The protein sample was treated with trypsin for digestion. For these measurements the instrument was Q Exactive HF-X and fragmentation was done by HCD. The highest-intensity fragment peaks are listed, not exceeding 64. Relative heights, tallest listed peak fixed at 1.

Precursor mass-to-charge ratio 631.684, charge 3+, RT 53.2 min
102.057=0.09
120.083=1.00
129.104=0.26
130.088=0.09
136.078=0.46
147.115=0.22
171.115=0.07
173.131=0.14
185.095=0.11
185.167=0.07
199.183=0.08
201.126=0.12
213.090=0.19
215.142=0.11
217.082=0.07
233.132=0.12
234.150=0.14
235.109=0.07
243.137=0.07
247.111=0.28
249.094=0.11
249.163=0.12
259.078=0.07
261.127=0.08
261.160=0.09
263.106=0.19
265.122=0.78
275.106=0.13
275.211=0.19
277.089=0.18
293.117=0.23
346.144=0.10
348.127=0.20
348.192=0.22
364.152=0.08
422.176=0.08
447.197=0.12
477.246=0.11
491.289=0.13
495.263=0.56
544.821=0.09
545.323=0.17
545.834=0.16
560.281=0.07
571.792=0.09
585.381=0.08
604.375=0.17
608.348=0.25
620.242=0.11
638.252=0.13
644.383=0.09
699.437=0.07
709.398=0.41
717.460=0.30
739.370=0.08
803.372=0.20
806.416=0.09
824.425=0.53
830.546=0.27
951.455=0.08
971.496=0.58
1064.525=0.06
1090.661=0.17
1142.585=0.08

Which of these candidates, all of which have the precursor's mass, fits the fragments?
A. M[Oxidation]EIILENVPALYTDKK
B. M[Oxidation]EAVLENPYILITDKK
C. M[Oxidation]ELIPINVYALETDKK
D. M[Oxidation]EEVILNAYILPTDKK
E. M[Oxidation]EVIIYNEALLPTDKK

Option B. Looking at matched b and y ions, we get 4 for A, 13 for B, 4 for C, 4 for D and 4 for E.

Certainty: almost certain
Identified fragments:
imm E 102.057
y1-18 129.104
y1-17 130.088
imm Y 136.078
y1 147.115
b2-64 213.090
a2 249.094
b2-18 259.078
y2 275.211
b2 277.089
b3 348.127
b4 447.197
y4 491.289
y9^2 545.834
b5 560.281
y5 604.375
y6 717.460
b7-64 739.370
b7 803.372
y7 830.546
y9 1090.661